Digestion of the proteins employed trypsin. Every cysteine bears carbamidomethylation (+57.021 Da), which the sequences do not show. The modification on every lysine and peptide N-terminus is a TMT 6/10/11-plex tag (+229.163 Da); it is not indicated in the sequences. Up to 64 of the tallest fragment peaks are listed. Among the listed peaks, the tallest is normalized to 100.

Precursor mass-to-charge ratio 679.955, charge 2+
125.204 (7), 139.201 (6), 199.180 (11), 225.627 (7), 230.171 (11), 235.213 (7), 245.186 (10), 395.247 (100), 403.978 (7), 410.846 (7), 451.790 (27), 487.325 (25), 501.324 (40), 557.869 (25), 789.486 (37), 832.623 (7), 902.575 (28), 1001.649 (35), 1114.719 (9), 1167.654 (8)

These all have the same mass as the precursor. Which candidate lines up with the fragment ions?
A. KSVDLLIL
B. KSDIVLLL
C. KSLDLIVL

B. b and y ion matches: 5 for A, 8 for B and 2 for C.

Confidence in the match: 95%
Fragment assignments: b5^2 501.324, b3 789.486, b5 1001.649, b4 902.575, b4^2 451.790, b6^2 557.869, tag ion 230.171, y2 245.186, b6 1114.719